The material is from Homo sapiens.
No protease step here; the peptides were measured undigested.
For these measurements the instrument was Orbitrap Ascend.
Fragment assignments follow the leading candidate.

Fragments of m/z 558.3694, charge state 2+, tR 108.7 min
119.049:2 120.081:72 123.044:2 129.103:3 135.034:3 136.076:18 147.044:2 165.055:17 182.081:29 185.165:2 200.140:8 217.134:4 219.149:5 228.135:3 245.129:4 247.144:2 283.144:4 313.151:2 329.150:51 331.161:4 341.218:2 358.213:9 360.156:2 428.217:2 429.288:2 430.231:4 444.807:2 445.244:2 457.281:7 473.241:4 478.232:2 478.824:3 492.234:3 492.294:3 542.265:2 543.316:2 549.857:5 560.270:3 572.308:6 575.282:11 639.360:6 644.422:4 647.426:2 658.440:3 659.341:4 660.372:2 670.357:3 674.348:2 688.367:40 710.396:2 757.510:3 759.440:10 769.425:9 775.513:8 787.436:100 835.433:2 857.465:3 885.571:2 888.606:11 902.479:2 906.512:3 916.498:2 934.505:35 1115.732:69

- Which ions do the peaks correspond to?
  y5	647.426
y7 +LK	888.606
y7^2	444.807
b2 +NL	228.135
b3 +L	341.218
b7	885.571
a2	200.140
precursor-17^2	549.857
precursor	1115.732
immonium F	120.081

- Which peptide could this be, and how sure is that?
  NLLKRFLVL (90%)
Probable second peptide in the scan: KSDPFLVFY (2+, m/z 558.29): y1 182.081, y2 329.150, b3 331.161, b4 428.217, b5 575.282, b6 688.367, b7 787.436, b8 934.505